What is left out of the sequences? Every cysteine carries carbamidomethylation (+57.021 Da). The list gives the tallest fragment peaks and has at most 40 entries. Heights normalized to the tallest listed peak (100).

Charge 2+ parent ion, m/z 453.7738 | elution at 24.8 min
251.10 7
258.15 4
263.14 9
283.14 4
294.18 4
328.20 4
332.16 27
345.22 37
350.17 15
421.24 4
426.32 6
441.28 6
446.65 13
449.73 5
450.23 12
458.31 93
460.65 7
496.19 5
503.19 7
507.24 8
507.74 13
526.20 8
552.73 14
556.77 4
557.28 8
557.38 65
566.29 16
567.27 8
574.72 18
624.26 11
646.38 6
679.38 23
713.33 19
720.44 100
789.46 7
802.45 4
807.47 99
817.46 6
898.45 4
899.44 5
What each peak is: 345.22 (y3 +GLR), 458.31 (y4 +L), 557.38 (y5 +V), 720.44 (y6 +Y), 807.47 (y7 +S), 350.17 (b3 +VSY), 328.20 (y3-NH3), 441.28 (y4-NH3), 789.46 (y7-H2O), 332.16 (b3-H2O), 251.10 (int SY), 263.14 (int YV)
Peptide: VSYVLGLR
Match confidence: near certain
Mods: none | Calculated monoisotopic mass: 905.5335 Da | Intensity explained: 66% | Bonds covered: 5 of 7 | Observed mass: 905.533 Da

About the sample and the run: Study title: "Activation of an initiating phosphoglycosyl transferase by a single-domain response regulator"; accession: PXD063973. Material from Myxococcus xanthus DK 1622 was analysed. The proteins had been digested by trypsin. MS instrument: Orbitrap Exploris 480 | fragmentation: HCD.